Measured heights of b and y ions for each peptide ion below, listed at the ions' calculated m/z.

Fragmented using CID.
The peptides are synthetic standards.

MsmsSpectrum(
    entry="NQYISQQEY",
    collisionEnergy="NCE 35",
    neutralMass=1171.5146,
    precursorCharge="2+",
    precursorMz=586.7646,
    ions=[
    (182.081,48,"y1"),
    (243.109,7,"b2"),
    (311.124,42,"y2"),
    (406.172,100,"b3"),
    (439.182,22,"y3"),
    (519.256,69,"b4"),
    (567.241,13,"y4"),
    (606.288,11,"b5"),
    (654.273,67,"y5"),
    (734.347,11,"b6"),
    (767.357,5,"y6"),
    (862.405,38,"b7"),
    (930.420,7,"y7"),
    (991.448,60,"b8"),
    (1058.479,2,"y8")
]
)

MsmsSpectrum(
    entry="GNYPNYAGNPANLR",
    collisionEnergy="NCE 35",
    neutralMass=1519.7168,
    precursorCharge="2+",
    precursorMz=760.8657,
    ions=[
    (288.203,3,"y2"),
    (335.135,4,"b3"),
    (371.204,1,"y7²⁺"),
    (402.246,3,"y3"),
    (432.188,1,"b4"),
    (473.283,2,"y4"),
    (488.254,2,"y9²⁺"),
    (545.275,3,"y10²⁺"),
    (546.231,3,"b5"),
    (570.336,37,"y5"),
    (593.802,100,"y11²⁺"),
    (675.333,35,"y12²⁺"),
    (684.379,6,"y6"),
    (709.294,15,"b6"),
    (732.355,3,"y13²⁺"),
    (741.400,37,"y7"),
    (780.331,13,"b7"),
    (812.437,25,"y8"),
    (837.353,2,"b8"),
    (951.396,10,"b9"),
    (975.501,11,"y9"),
    (1048.448,1,"b10"),
    (1089.544,6,"y10"),
    (1119.485,2,"b11"),
    (1186.596,25,"y11"),
    (1233.528,2,"b12"),
    (1346.612,1,"b13")
]
)

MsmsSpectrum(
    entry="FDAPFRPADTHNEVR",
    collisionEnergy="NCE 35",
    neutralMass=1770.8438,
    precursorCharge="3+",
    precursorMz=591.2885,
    ions=[
    (175.119,3,"y1"),
    (202.119,2,"y3²⁺"),
    (259.140,2,"y4²⁺"),
    (263.103,27,"b2"),
    (274.187,19,"y2"),
    (327.670,7,"y5²⁺"),
    (334.140,12,"b3"),
    (378.193,43,"y6²⁺"),
    (403.230,6,"y3"),
    (416.211,3,"b7²⁺"),
    (431.193,4,"b4"),
    (471.225,4,"y8²⁺"),
    (509.243,24,"b9²⁺"),
    (517.273,42,"y4"),
    (519.752,9,"y9²⁺"),
    (578.261,3,"b5"),
    (628.296,19,"b11²⁺"),
    (654.332,7,"y5"),
    (671.337,7,"y11²⁺"),
    (685.318,7,"b12²⁺"),
    (719.863,100,"y12²⁺"),
    (734.362,3,"b6"),
    (749.839,26,"b13²⁺"),
    (755.379,80,"y6"),
    (755.381,80,"y13²⁺"),
    (799.373,7,"b14²⁺"),
    (812.895,22,"y14²⁺"),
    (831.415,4,"b7"),
    (870.406,4,"y7"),
    (941.444,4,"y8"),
    (1017.479,30,"b9"),
    (1038.496,1,"y9"),
    (1255.585,1,"b11")
]
)

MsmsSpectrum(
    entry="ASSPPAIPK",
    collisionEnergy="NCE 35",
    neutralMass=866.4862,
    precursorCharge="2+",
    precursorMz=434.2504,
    ions=[
    (147.113,5,"y1"),
    (159.076,12,"b2"),
    (244.166,17,"y2"),
    (246.108,4,"b3"),
    (263.173,1,"y5²⁺"),
    (311.700,27,"y6²⁺"),
    (343.161,1,"b4"),
    (355.216,100,"y7²⁺"),
    (357.250,1,"y3"),
    (398.732,8,"y8²⁺"),
    (428.287,1,"y4"),
    (440.214,1,"b5"),
    (511.251,2,"b6"),
    (525.340,15,"y5"),
    (622.392,57,"y6"),
    (624.335,15,"b7"),
    (709.424,52,"y7"),
    (721.388,2,"b8"),
    (796.456,1,"y8")
]
)

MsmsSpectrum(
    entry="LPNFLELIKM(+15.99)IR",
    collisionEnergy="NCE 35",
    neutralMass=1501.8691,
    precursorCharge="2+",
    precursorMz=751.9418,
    ions=[
    (288.203,4,"y2"),
    (325.187,4,"b3"),
    (395.254,2,"y6²⁺"),
    (435.238,20,"y3"),
    (472.255,17,"b4"),
    (516.318,6,"y8²⁺"),
    (534.826,1,"b9²⁺"),
    (563.333,39,"y4"),
    (585.340,13,"b5"),
    (608.344,45,"b10²⁺"),
    (646.873,39,"y10²⁺"),
    (676.417,35,"y5"),
    (695.400,100,"y11²⁺"),
    (714.382,30,"b6"),
    (789.502,35,"y6"),
    (827.466,17,"b7"),
    (918.544,45,"y7"),
    (940.550,18,"b8"),
    (1031.628,37,"y8"),
    (1068.645,6,"b9"),
    (1178.697,9,"y9"),
    (1215.681,4,"b10"),
    (1292.740,14,"y10"),
    (1328.765,10,"b11"),
    (1389.792,1,"y11")
]
)

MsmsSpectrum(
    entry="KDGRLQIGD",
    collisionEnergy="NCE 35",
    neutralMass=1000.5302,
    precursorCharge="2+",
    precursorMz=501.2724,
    ions=[
    (191.066,8,"y2"),
    (229.130,1,"b4²⁺"),
    (244.129,8,"b2"),
    (285.672,4,"b5²⁺"),
    (301.151,2,"b3"),
    (304.150,11,"y3"),
    (349.701,10,"b6²⁺"),
    (351.201,4,"y6²⁺"),
    (379.711,3,"y7²⁺"),
    (406.243,67,"b7²⁺"),
    (432.209,2,"y4"),
    (434.754,33,"b8²⁺"),
    (437.225,2,"y8²⁺"),
    (457.252,13,"b4"),
    (545.293,2,"y5"),
    (570.336,13,"b5"),
    (698.394,25,"b6"),
    (701.394,2,"y6"),
    (758.416,51,"y7"),
    (811.478,5,"b7"),
    (868.500,2,"b8"),
    (873.442,100,"y8")
]
)